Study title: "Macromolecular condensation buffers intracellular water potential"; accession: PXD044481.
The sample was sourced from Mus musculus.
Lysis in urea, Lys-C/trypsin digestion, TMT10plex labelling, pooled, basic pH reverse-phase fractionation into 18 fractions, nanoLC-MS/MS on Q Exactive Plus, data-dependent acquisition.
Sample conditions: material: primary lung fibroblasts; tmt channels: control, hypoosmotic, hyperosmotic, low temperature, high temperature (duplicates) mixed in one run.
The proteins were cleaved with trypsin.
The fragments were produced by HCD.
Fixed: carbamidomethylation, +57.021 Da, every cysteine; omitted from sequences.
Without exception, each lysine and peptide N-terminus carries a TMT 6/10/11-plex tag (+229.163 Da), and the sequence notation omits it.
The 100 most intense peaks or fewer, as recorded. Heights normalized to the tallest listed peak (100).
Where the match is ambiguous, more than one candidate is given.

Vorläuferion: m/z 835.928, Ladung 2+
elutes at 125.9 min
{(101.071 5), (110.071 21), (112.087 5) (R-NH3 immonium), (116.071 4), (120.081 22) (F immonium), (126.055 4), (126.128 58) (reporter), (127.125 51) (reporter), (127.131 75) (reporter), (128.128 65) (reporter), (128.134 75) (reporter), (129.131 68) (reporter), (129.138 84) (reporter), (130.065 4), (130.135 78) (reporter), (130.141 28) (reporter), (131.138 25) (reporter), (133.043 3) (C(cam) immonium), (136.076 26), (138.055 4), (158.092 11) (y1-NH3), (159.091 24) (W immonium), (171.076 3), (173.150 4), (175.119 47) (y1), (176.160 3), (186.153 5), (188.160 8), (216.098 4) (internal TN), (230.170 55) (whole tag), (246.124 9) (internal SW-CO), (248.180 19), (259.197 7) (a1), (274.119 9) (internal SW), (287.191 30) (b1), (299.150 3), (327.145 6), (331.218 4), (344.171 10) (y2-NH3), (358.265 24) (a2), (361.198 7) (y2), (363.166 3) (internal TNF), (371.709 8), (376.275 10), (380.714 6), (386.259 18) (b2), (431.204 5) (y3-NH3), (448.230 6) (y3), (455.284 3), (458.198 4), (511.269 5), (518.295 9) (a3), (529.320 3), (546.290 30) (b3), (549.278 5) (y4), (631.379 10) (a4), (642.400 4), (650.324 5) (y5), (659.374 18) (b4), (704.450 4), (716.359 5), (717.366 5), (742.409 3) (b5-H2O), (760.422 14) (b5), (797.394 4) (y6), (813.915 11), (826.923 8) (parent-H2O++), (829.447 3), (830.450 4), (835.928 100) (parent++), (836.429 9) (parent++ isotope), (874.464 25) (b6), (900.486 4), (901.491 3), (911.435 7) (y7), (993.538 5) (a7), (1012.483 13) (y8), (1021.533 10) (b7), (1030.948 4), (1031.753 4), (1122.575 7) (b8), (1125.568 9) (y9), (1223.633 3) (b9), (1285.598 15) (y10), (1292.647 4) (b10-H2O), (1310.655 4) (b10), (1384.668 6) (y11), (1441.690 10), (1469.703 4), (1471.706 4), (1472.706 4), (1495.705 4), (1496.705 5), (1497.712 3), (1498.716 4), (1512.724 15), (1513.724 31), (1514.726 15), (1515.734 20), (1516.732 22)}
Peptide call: GVCITNFTTSWR
Certainty: 99%
Other candidates: none
Mods: only the fixed ones; Chemical formula: C71[13C]4H116N19[15N]O21S; Theoretical neutral mass: 1669.8449 Da; Intensity explained: 78%; Source protein: EH domain-binding protein 1-like protein 1 (Ehbp1l1, Q99MS7); Location: 1230-1241; Precursor neutral mass: 1669.841 Da